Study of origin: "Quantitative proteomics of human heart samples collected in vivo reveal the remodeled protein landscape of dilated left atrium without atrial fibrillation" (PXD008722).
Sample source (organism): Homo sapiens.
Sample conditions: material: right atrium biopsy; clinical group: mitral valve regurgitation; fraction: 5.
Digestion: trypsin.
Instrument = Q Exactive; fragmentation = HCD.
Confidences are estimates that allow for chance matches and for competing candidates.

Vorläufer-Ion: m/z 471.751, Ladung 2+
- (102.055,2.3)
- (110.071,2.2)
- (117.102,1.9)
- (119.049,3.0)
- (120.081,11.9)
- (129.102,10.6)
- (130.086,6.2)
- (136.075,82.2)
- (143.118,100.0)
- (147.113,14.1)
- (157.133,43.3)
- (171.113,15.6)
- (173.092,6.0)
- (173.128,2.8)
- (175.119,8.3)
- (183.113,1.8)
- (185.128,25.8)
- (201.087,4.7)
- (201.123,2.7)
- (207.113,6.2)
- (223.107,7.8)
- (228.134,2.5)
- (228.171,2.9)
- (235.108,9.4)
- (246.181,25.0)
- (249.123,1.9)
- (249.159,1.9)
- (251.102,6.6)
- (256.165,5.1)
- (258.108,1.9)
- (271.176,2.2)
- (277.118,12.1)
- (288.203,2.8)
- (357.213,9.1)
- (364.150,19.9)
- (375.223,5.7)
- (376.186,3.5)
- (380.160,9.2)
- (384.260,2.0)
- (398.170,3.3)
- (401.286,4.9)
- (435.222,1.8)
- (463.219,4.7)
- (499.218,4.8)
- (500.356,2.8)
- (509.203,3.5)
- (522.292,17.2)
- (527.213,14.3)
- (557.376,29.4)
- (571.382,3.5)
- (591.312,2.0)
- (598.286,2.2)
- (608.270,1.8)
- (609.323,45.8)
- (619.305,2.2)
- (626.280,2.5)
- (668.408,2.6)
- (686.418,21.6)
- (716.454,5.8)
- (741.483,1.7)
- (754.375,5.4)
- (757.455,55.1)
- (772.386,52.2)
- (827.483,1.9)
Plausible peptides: {"GLYSFEVK": "99%"}
Mods: none; Elemental formula: C45H67N9O13; Bond coverage: 6 of 7; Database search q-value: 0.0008; Protein match: Titin (TTN, Q8WZ42); Measured neutral mass: 941.487 Da; Residues the ladder does not order: G1-L2
Peak annotations:
- (102.055,2.3) imm E
- (110.071,2.2) none
- (117.102,1.9) none
- (119.049,3.0) none
- (120.081,11.9) imm F
- (129.102,10.6) y1-H2O+
- (130.086,6.2) y1-NH3+
- (136.075,82.2) imm Y
- (143.118,100.0) a2+
- (147.113,14.1) y1+
- (157.133,43.3) none
- (171.113,15.6) b2+
- (173.092,6.0) none
- (173.128,2.8) none
- (175.119,8.3) none
- (183.113,1.8) none
- (185.128,25.8) none
- (201.087,4.7) none
- (201.123,2.7) none
- (207.113,6.2) SF-CO internal
- (223.107,7.8) YS-CO internal
- (228.134,2.5) none
- (228.171,2.9) y2-H2O+
- (235.108,9.4) SF internal
- (246.181,25.0) y2+
- (249.123,1.9) FE-CO internal
- (249.159,1.9) none
- (251.102,6.6) YS internal
- (256.165,5.1) none
- (258.108,1.9) none
- (271.176,2.2) none
- (277.118,12.1) FE internal
- (288.203,2.8) none
- (357.213,9.1) y3-H2O+
- (364.150,19.9) SFE internal
- (375.223,5.7) y3+
- (376.186,3.5) FEV internal
- (380.160,9.2) YSF-H2O internal
- (384.260,2.0) none
- (398.170,3.3) YSF internal
- (401.286,4.9) none
- (435.222,1.8) none
- (463.219,4.7) SFEV internal
- (499.218,4.8) none
- (500.356,2.8) none
- (509.203,3.5) none
- (522.292,17.2) y4+
- (527.213,14.3) YSFE internal
- (557.376,29.4) none
- (571.382,3.5) none
- (591.312,2.0) y5-H2O+
- (598.286,2.2) none
- (608.270,1.8) none
- (609.323,45.8) y5+
- (619.305,2.2) none
- (626.280,2.5) none
- (668.408,2.6) none
- (686.418,21.6) none
- (716.454,5.8) none
- (741.483,1.7) none
- (754.375,5.4) y6-H2O+
- (757.455,55.1) none
- (772.386,52.2) y6+
- (827.483,1.9) none
Apparently also in the isolation window: ALAEGVLLR, charge 2, m/z 471.29; its peaks: y1+ 175.119, b2+ 185.128, b3+ 256.165, y2+ 288.203, y3+ 401.286, y4+ 500.356, y5+ 557.376, y6+ 686.418, y7+ 757.455